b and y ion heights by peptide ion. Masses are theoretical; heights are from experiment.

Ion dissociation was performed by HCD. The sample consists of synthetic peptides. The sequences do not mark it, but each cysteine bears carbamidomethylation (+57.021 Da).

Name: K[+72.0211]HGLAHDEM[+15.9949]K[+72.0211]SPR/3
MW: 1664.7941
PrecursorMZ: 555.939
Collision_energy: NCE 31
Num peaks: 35
175.119 13 y1
254.648 1 b4++
272.172 20 y2
280.164 4 y4++
290.166 2 b5++
338.182 100 b2
353.681 3 y5++
358.696 26 b6++
359.204 35 y3
395.204 8 b3
416.209 39 b7++
418.203 1 y6++
475.716 2 y7++
480.730 35 b8++
508.288 7 b4
554.248 6 b9++
559.320 27 y4
579.325 30 b5
579.764 12 y9++
636.306 6 y10++
654.306 1 b10++
664.817 74 y11++
697.822 2 b11++
706.355 17 y5
716.384 5 b6
733.346 34 y12++
831.411 4 b7
835.398 15 y6
950.425 19 y7
960.453 4 b8
1087.484 3 y8
1107.489 1 b9
1158.521 4 y9
1271.605 1 y10
1328.626 1 y11

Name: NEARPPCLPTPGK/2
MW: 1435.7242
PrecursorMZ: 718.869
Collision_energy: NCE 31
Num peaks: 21
147.113 30 y1
204.134 12 y2
244.093 5 b2
301.187 100 y3
402.235 1 y4
413.187 3 b7++
469.729 5 b8++
471.231 23 b4
499.287 9 y5
561.808 1 y10++
568.779 7 b10++
597.327 17 y11++
645.817 7 b12++
665.337 2 b6
825.367 6 b7
938.451 23 b8
966.508 9 y9
1035.504 3 b9
1136.552 39 b10
1193.646 2 y11
1290.626 2 b12

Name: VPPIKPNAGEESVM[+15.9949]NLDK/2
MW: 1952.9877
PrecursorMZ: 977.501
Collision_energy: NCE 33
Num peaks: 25
147.113 13 y1
197.128 71 b2
262.140 19 y2
294.181 39 b3
375.224 7 y3
407.265 36 b4
489.267 15 y4
535.360 13 b5
610.320 4 b12++
636.302 14 y5
735.371 6 y6
774.372 15 y14++
822.403 12 y7
879.441 17 y16++
927.967 91 y17++
1132.600 3 b11
1137.509 7 y10
1208.546 7 y11
1219.632 10 b12
1318.700 7 b13
1322.589 7 y12
1419.642 100 y13
1547.737 18 y14
1660.821 4 y15
1757.874 23 y16

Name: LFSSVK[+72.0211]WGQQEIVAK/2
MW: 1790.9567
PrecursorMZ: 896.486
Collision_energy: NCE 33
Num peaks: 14
147.113 29 y1
218.150 27 y2
261.160 38 b2
317.218 26 y3
348.192 14 b3
430.302 15 y4
559.345 11 y5
629.843 13 y10++
687.404 17 y6
872.484 82 y8
1058.563 100 y9
1258.679 57 y10
1444.779 9 y12
1531.812 21 y13

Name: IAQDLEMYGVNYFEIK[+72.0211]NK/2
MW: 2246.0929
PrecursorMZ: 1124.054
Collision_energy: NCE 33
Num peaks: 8
147.113 19 y1
185.128 10 b2
261.156 47 y2
313.187 10 b3
428.214 44 b4
461.272 100 y3
574.356 23 y4
670.341 12 b6

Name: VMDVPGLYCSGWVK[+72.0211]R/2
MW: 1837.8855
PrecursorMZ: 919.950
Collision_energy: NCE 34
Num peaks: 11
175.119 17 y1
231.116 25 b2
346.143 100 b3
375.235 8 y2
445.212 3 b4
474.303 6 y3
660.383 3 y4
717.404 10 y5
804.436 23 y6
804.896 8 y13++
1297.636 9 y10

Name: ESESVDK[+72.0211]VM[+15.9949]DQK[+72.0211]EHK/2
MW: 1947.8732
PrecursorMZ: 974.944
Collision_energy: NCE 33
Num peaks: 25
147.113 19 y1
217.082 46 b2
284.172 62 y2
346.124 22 b3
413.214 22 y3
433.157 21 b4
532.225 12 b5
551.763 5 y8++
613.330 44 y4
647.252 10 b6
651.822 13 y9++
709.335 15 y10++
741.389 45 y5
758.869 11 y11++
802.385 11 y12++
847.368 11 b7
856.416 64 y6
910.423 8 y14++
946.436 6 b8
1003.451 100 y7
1102.520 70 y8
1302.636 31 y9
1417.663 60 y10
1516.731 10 y11
1603.763 6 y12

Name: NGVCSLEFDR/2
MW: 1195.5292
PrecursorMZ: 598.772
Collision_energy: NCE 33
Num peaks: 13
172.072 39 b2
175.119 28 y1
271.140 30 b3
290.146 3 y2
431.171 1 b4
437.214 15 y3
463.705 3 y7++
566.257 19 y4
679.341 18 y5
766.373 42 y6
926.404 100 y7
1025.472 10 y8
1082.494 4 y9

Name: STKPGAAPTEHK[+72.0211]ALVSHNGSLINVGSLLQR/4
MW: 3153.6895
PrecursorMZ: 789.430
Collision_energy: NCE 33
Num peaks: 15
175.119 43 y1
303.178 55 y2
450.233 15 b13+++
673.399 82 y6
681.680 17 b20+++
772.468 28 y7
797.937 15 y15++
848.129 14 y23+++
886.510 100 y8
946.846 45 y27+++
999.595 41 y9
1039.589 27 y19++
1199.711 17 y11
1256.732 20 y12
1370.775 19 y13

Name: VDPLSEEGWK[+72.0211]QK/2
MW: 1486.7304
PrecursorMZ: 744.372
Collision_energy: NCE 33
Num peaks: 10
147.113 81 y1
215.103 17 b2
275.171 15 y2
312.155 66 b3
475.287 38 y3
637.325 19 y10++
718.388 33 y5
847.431 20 y6
976.473 27 y7
1063.505 100 y8

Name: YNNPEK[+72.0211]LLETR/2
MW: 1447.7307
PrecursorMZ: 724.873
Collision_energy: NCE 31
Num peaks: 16
175.119 66 y1
276.167 63 y2
278.114 93 b2
392.156 32 b3
405.209 31 y3
518.293 51 y4
529.298 57 y8++
586.320 10 y9++
618.252 5 b5
631.377 55 y5
643.341 8 y10++
831.493 29 y6
960.536 21 y7
1057.589 100 y8
1171.632 35 y9
1285.675 7 y10

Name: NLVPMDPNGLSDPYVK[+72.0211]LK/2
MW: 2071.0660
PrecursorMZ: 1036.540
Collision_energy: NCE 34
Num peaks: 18
147.113 6 y1
228.134 77 b2
260.197 9 y2
327.203 49 b3
460.313 25 y3
559.381 11 y4
701.882 10 y12++
819.497 100 y6
873.443 11 y15++
934.524 8 y7
1021.556 24 y8
1134.641 4 y9
1191.662 11 y10
1305.705 6 y11
1402.758 54 y12
1517.785 11 y13
1648.825 3 y14
1745.878 25 y15

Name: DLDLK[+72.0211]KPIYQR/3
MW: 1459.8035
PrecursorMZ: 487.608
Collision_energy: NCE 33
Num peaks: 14
175.119 16 y1
229.118 18 b2
303.178 3 y2
338.692 2 y5++
344.145 6 b3
402.740 5 y6++
466.241 13 y3
502.798 10 y7++
559.340 6 y8++
579.325 6 y4
616.854 16 y9++
676.378 100 y5
804.473 30 y6
1004.589 7 y7

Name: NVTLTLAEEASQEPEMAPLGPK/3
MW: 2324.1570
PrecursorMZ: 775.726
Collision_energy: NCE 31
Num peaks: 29
147.113 67 y1
151.097 1 y3++
214.119 38 b2
244.166 5 y2
256.166 9 y5++
301.187 21 y3
315.166 24 b3
428.250 4 b4
470.252 52 y9++
511.324 44 y5
582.361 31 y6
642.319 1 y12++
713.401 26 y7
742.359 5 y14++
842.444 22 y8
842.462 22 b8
939.497 100 y9
971.504 6 b9
1006.006 4 y19++
1056.530 3 y20++
1068.539 25 y10
1129.573 1 b11
1196.598 8 y11
1257.632 5 b12
1283.630 10 y12
1483.710 3 y14
1483.728 3 b14
1612.752 2 y15
1612.770 2 b15